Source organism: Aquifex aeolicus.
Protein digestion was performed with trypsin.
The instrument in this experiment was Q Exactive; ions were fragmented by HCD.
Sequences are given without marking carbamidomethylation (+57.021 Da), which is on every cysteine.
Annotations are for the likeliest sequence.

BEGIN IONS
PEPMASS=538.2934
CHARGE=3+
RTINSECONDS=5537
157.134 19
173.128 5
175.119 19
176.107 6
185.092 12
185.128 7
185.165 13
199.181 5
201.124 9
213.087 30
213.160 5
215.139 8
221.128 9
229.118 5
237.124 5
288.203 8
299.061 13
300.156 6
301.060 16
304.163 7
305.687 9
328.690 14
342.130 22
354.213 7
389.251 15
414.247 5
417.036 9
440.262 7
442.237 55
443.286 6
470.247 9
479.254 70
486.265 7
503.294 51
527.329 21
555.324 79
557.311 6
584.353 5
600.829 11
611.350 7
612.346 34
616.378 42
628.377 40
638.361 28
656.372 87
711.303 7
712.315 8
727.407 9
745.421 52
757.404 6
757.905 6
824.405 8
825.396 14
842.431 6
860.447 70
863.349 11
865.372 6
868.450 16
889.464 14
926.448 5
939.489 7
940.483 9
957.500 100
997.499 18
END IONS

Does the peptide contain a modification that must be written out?
No, there is none to report.

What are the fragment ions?
175.119: y1
185.092: int. PD-CO
213.087: int. PD
215.139: int. LT
288.203: y2
300.156: int. GEL
328.690: b6 2+
342.130: int. PDE
389.251: y3
414.247: a4
442.237: b4
470.247: y8-H2O 2+
479.254: y8 2+
486.265: y4-NH3
503.294: y4
527.329: a5
555.324: b5
616.378: y5
628.377: a6
638.361: b6-H2O
656.372: b6
727.407: y6-H2O
745.421: y6
842.431: y7-H2O
860.447: y7
868.450: b8
939.489: y8-H2O
957.500: y8
997.499: b9

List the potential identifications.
{"RVGELTPDELNTLR": "99%"}

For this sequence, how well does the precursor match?
Calculated m/z 538.2933 implies an error of +0.2 ppm.

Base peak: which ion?
The peak at m/z 957.500 is assigned to y8, which represents the last 8 residues (PDELNTLR), charge 1+.

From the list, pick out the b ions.
b4, b5, b6, b8 and b9.